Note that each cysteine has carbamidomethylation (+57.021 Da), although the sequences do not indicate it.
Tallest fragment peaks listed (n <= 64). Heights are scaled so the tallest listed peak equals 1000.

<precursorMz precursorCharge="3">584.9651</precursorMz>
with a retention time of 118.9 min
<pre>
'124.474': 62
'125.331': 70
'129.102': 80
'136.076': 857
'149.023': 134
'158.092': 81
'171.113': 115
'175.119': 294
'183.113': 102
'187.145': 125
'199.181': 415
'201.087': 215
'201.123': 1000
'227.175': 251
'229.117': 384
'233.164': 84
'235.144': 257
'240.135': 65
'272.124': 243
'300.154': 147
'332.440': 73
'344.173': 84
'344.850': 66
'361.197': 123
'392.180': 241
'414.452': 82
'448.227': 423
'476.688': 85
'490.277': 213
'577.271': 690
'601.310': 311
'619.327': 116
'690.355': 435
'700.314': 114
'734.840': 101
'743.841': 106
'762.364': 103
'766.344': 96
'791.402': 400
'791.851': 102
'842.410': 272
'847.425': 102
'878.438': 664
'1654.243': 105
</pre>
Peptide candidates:
#1 DLYVAEALSTLESWR [0.99]
PTMs: none
Calculated monoisotopic mass: 1751.8730 Da
Mass error: +0.3 ppm
Matched intensity: 64%
Bonds covered: 10 of 14
Matched peaks: {"imm. Y": 136.076, "y1-NH3": 158.092, "int VA": 171.113, "y1": 175.119, "int AE": 201.087, "a2": 201.123, "b2": 229.117, "int AEA": 272.124, "int VAE": 300.154, "y2-NH3": 344.173, "y2": 361.197, "b3": 392.180, "y3": 448.227, "y4": 577.271, "y5": 690.355, "b7": 762.364, "y6": 791.402, "y7": 878.438}

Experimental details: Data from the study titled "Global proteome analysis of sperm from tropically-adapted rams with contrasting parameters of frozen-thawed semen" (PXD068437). The sample was prepared from Ovis aries. Label-free shotgun proteomics of sperm from tropically adapted hair rams classified as high or low semen freezability based on the loss of post-thaw motility. Each ram contributed two pooled sperm samples, from odd- and even-numbered collection days, each run in technical duplicate. The aim was to find proteins linked to sperm cryotolerance. The sample: strain: hair sheep. Enzyme used for proteolysis: trypsin. For these measurements the instrument was Q Exactive Plus.